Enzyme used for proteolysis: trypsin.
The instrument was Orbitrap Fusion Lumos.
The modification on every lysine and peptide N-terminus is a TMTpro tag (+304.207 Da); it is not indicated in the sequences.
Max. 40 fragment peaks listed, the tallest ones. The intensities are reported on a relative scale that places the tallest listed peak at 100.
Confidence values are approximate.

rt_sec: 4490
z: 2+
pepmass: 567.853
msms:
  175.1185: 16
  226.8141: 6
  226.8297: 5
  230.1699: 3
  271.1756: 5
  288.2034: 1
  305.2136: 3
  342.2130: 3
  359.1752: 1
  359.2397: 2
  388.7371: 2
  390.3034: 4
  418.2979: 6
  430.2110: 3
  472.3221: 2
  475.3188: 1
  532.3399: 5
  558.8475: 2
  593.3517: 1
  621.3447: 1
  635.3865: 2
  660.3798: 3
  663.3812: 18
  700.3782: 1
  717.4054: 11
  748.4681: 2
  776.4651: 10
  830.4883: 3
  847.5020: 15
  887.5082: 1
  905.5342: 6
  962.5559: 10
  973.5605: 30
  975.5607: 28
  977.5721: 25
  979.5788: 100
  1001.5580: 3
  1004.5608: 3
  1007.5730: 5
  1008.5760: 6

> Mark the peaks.
y(1) +R	175.1185
y(2) +L	288.2034
y(3) +A	359.2397
y(4) +L	472.3221
y(6) +GM	660.3798
y(7) +G	717.4054
b(1) +I	418.2979
b(2) +G	475.3188
b(3) +G	532.3399
b(4) +M	663.3812
b(5) +L	776.4651
b(6) +A	847.5020
y(2)-NH3	271.1756
y(3)-NH3	342.2130
y(7)-NH3	700.3782
a(1)	390.3034
a(4)	635.3865
a(5)	748.4681
precursor-H2O(2+)	558.8475
GGML internal	359.1752
whole tag	305.2136

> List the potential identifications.
IGGMLALR (confidence 0.99)

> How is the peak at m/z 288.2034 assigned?
m/z 288.2034 corresponds to y(2), i.e. the last 2 residues (LR), charge 1+.

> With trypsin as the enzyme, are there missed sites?
Zero.

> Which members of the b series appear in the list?
b1, b2, b3, b4, b5 and b6.

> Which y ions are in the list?
y1, y2, y3, y4, y6 and y7.